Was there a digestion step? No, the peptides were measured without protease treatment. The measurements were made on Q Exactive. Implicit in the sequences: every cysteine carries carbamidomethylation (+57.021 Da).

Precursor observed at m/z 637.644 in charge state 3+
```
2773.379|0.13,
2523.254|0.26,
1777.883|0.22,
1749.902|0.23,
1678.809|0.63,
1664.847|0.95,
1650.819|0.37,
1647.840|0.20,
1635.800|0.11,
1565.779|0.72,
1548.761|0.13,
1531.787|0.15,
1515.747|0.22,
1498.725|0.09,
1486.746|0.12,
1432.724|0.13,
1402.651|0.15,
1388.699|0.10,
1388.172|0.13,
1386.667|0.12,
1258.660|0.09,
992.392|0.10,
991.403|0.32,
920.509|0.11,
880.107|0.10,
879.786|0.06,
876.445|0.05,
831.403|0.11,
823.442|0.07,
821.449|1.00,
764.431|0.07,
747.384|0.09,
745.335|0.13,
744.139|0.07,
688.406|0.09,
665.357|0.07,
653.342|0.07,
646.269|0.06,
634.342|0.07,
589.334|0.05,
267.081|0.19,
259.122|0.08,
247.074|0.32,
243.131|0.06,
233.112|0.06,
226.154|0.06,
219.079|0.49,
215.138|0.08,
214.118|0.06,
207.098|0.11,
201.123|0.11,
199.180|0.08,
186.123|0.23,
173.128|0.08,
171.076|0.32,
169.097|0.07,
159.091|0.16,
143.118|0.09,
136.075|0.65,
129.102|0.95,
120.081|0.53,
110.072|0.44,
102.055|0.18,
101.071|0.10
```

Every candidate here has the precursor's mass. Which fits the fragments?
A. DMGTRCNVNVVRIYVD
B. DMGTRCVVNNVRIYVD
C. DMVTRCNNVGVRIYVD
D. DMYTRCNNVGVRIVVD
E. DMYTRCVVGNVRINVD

Selected: C, DMVTRCNNVGVRIYVD. Matched b and y ions by option: 9 for A, 9 for B, 13 for C, 5 for D and 5 for E.

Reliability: 99%
Fragment ions: 821.449 [y7]; 1664.847 [y14]; 1565.779 [y13]; 136.075 [Y immonium]; 1678.809 [b14]; 219.079 [a2]; 1650.819 [a14]; 247.074 [b2]; 991.403 [b8]; 186.123 [int(NV-CO)]; 1777.883 [b15]; 1515.747 [b13]; 1402.651 [b12]; 1548.761 [y13-NH3]; 201.123 [int(VT)]; 920.509 [y8]; 1498.725 [b13-NH3]; 173.128 [int(VT-CO)]; 764.431 [y6]; 665.357 [y5]; 214.118 [int(NV)]; 233.112 [y2]